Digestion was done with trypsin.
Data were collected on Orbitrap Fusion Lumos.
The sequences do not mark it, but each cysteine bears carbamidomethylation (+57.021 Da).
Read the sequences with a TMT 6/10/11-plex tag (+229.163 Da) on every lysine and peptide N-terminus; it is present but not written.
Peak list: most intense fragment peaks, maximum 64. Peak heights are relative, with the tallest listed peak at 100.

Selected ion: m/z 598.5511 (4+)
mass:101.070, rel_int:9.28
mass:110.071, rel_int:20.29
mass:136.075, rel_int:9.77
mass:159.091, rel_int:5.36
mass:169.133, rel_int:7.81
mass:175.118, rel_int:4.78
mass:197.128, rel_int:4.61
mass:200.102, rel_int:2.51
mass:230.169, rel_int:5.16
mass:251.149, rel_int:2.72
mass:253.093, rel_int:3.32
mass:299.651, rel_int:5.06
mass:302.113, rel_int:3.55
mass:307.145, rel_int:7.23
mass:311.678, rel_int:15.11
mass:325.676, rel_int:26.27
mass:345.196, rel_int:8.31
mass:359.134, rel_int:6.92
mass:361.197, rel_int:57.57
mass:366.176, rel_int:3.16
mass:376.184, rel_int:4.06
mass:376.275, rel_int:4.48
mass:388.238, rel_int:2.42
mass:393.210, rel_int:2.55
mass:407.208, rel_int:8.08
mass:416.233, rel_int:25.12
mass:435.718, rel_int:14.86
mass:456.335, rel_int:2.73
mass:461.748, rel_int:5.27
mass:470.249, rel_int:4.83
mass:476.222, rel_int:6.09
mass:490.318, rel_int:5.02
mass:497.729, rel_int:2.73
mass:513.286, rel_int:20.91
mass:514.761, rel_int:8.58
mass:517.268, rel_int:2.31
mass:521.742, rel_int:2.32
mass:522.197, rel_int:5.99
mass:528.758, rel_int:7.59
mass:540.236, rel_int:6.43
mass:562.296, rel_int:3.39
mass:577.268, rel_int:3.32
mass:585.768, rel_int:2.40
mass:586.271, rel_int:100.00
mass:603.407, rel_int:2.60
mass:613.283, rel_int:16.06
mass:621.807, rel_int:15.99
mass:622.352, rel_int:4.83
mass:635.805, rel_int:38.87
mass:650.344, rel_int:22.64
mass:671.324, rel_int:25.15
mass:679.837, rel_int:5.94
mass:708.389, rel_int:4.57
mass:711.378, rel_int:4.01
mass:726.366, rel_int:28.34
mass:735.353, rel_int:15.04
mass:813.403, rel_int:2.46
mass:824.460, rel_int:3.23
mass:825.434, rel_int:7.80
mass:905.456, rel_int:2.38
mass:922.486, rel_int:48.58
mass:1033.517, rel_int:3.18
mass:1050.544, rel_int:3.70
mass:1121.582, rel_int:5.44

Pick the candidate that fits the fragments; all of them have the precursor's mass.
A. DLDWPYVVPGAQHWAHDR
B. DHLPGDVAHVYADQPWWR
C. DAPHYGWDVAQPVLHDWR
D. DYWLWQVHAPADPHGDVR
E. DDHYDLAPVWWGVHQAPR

C

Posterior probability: 99%
Marked peaks:
  101.07 imm Q
  110.07 imm H
  136.08 imm Y
  159.09 imm W
  169.13 internal PV-CO
  175.12 y1+
  197.13 internal PV
  200.10 internal AQ
  230.17 cleaved tag
  251.15 internal LH
  253.09 internal HD
  302.11 internal WD
  307.15 y4++
  325.68 b4++
  345.20 b1+
  359.13 internal GWD
  361.20 y2+
  366.18 internal LHD
  388.24 a2+
  407.21 b5++
  416.23 b2+
  435.72 b6++
  461.75 y7++
  476.22 y3+
  513.29 b3+
  517.27 y8-NH3++
  522.20 internal YGWD
  528.76 b7++
  562.30 internal PVLHD
  577.27 b8-H2O++
  586.27 b8++
  613.28 y4+
  622.35 a4+
  635.81 b9++
  650.34 b4+
  671.32 b10++
  726.37 y5+
  735.35 b11++
  813.40 b5+
  825.43 y6+
  905.46 y7-NH3+
  922.49 y7+
  1033.52 y8-NH3+
  1050.54 y8+
  1121.58 y9+